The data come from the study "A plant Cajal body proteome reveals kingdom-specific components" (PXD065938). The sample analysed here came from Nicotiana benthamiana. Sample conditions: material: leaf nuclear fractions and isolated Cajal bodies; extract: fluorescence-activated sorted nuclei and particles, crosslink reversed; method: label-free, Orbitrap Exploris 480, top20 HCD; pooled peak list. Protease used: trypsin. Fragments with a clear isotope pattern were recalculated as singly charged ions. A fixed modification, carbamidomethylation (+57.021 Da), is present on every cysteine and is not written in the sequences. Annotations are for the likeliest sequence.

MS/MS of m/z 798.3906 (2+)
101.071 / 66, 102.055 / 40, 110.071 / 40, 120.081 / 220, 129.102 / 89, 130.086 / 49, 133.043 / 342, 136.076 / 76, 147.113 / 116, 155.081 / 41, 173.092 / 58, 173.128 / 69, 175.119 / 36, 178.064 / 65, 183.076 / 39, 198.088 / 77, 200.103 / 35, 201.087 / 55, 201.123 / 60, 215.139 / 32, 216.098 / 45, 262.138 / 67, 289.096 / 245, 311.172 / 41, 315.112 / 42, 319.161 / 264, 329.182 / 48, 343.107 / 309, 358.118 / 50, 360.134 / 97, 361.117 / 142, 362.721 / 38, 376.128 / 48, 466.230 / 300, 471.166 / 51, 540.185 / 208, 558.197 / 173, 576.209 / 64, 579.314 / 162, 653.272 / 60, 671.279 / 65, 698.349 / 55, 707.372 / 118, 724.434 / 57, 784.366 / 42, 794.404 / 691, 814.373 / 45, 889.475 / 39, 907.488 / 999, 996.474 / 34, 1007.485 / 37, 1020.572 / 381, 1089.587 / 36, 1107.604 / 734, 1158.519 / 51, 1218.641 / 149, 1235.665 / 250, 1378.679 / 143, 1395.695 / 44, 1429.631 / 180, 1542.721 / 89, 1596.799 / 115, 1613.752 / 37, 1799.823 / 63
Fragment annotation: y1 at 147.113; y2 at 262.138; y3 at 319.161; y4 at 466.230; y5 at 579.314; y6 at 707.372; y7 at 794.404; y8 at 907.488; y9 at 1020.572; y10 at 1107.604; y11 at 1235.665; y12 at 1395.695; y12²⁺ at 698.349; b2 at 201.087; b3 at 361.117; b5 at 576.209; y1-H2O at 129.102; y1-NH3 at 130.086; y8-H2O at 889.475; y10-H2O at 1089.587; y11-NH3 at 1218.641; y12-NH3 at 1378.679; b2-H2O at 183.076; b3-H2O at 343.107; b4-H2O at 471.166; b5-H2O at 558.197; b6-H2O at 671.279; b7-H2O at 784.366; a1 at 102.055; a2 at 173.092; SI-CO internal at 173.128; QS-H2O internal at 198.088; SI internal at 201.123; QS internal at 216.098; CQ internal at 289.096; QSI-H2O internal at 311.172; QSI internal at 329.182; CQS-H2O internal at 358.118; ACQ internal at 360.134; CQS internal at 376.128; imm. Q at 101.071; imm. F at 120.081; imm. C(cam) at 133.043
Interpretation: EACQSILSQLFGDK
Confidence: 99%
Modified residues: only the fixed ones; Calculated mass: 1594.7661 Da; Precursor error: +0.3 ppm; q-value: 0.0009; Observed mass: 1594.767 Da; Stretches of unproven order: E1-A2